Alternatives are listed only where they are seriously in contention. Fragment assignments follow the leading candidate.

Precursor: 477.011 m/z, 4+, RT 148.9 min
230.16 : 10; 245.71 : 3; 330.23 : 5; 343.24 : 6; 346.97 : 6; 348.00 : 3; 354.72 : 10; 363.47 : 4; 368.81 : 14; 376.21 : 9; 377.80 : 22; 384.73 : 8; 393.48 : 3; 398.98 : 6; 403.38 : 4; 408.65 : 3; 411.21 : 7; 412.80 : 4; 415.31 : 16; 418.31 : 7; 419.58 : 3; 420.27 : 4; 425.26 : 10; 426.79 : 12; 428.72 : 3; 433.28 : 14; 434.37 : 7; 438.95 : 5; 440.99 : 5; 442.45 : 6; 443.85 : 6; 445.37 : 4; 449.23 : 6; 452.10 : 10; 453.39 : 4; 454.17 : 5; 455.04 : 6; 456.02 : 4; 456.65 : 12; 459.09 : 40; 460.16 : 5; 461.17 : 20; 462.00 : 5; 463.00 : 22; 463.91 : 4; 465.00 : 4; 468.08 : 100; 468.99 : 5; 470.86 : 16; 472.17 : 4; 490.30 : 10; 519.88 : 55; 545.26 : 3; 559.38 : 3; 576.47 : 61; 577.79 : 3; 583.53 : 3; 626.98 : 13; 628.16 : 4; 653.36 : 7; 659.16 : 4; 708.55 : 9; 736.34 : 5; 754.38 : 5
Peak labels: 576.47: y9++; 519.88: y8++; 626.98: y10++; 490.30: b2+; 708.55: y11++; 411.21: y3+; 653.36: b3+; 343.24: b1+; 754.38: b4+
Sequence: [+229.1629]-IM[+15.9949]YTILEHTFHVR (very strong, 99%)
Chemical formula: C85[13C]4H138N21[15N]O22S | Calculated monoisotopic mass: 1904.0181 Da | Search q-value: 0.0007 | Protein's organism: Rattus norvegicus | Precursor neutral mass: 1904.015 Da

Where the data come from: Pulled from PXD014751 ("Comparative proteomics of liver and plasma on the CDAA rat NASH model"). Sample organism: Rattus norvegicus. Experimental condition: strain: Han Wistar (RjHan:WI); time: 12 weeks on diet; diet: CDAA and CSAA animals mixed in one TMT plex. enzyme=trypsin. Recorded with CID fragmentation (instrument: Orbitrap Fusion Lumos). Fragment masses are of low resolution, good to about 0.5 m/z.